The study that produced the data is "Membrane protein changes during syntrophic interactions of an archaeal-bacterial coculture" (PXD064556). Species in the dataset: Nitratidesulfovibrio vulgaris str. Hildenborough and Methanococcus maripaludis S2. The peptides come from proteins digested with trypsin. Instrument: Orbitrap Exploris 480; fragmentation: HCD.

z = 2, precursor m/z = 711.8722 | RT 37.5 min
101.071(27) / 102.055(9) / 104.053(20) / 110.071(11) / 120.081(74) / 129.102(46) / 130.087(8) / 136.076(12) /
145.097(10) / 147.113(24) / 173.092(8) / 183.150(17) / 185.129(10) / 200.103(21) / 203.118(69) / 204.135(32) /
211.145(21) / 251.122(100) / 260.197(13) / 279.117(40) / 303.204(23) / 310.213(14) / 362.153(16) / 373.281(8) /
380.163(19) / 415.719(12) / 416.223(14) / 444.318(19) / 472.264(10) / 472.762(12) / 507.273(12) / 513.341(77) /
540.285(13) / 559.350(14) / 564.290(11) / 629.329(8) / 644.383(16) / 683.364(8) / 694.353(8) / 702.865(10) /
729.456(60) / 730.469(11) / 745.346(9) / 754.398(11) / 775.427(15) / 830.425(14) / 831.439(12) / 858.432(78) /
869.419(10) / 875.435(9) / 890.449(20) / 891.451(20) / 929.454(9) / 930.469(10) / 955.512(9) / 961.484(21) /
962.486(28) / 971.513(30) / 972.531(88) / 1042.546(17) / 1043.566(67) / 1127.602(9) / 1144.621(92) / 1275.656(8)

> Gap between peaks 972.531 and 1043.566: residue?
The match is alanine (A): gap 71.035, residue mass 71.037.

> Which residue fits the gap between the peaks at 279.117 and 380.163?
That is a gap of 101.046, so it matches threonine (T) (residue mass 101.048).

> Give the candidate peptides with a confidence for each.
FMTANEGLDALLK (confident, 99%)

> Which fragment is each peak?
102.06,immonium E
104.05,immonium M
120.08,immonium F
129.10,y1-H2O
130.09,y1-NH3
145.10,int(TA-CO)
147.11,y1
173.09,int(TA)
251.12,a2
260.20,y2
279.12,b2
362.15,b3-H2O
373.28,y3
380.16,b3
444.32,y4
559.35,y5
629.33,y12-H2O++
702.87,parent-H2O++
729.46,y7
955.51,y9-NH3
972.53,y9
1043.57,y10
1127.60,y11-NH3
1144.62,y11
1275.66,y12
Probable second peptide in the scan: IANAHGFFIAQADMMPLVGK (3+, m/z 711.04): b2 185.13, y2 204.14, y3 303.20, y5 513.34, b6 564.29, y6 644.38, b8 858.43, y8 890.45, y9 961.48, b9 971.51, b10 1042.55